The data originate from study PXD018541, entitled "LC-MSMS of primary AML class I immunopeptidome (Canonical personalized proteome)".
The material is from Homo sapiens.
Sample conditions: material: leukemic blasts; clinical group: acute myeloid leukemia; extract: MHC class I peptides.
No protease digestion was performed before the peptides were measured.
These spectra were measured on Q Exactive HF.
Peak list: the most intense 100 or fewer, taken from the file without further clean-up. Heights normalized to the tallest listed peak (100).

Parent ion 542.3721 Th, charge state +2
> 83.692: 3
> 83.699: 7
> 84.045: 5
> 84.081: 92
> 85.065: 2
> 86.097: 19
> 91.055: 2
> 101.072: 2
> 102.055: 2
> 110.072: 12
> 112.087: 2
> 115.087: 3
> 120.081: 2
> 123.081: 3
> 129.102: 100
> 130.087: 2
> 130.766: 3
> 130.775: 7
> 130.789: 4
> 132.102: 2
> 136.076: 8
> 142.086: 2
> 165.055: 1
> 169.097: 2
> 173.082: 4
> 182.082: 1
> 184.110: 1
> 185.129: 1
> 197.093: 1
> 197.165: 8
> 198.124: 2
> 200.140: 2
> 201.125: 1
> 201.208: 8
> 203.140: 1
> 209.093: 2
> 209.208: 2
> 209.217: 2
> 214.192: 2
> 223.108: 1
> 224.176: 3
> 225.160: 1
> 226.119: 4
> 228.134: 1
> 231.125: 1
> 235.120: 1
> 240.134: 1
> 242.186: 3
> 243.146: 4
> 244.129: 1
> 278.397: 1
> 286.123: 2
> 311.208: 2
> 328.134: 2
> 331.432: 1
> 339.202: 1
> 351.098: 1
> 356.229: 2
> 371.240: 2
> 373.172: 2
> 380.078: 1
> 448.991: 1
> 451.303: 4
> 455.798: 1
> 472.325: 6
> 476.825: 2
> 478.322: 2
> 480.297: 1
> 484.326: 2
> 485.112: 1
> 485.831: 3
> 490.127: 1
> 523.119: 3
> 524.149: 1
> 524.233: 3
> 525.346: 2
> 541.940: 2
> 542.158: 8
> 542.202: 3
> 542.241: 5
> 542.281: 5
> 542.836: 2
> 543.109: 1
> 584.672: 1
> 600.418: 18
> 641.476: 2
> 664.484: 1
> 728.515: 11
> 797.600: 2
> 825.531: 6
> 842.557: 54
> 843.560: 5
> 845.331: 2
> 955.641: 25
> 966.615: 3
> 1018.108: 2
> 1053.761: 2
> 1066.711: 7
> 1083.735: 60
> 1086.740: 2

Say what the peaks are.
132.102: y1, 203.140: y2, 472.325: y4, 600.418: y5, 728.515: y6, 842.557: y7, 955.641: y8, 478.322: y8++, 242.186: b2, 356.229: b3, 484.326: b4, 476.825: b8++, 185.129: y2-H2O, 825.531: y7-NH3, 224.176: b2-H2O, 225.160: b2-NH3, 339.202: b3-NH3, 214.192: a2, 1083.735: prec, 371.240: int NKK, 84.081: K-NH3 immonium, 86.097: L/I immonium, 112.087: R-NH3 immonium, 843.560: y7 isotope

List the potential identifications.
KINKKRIAL (confidence 0.99)

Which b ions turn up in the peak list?
b2, b3, b4 and b8.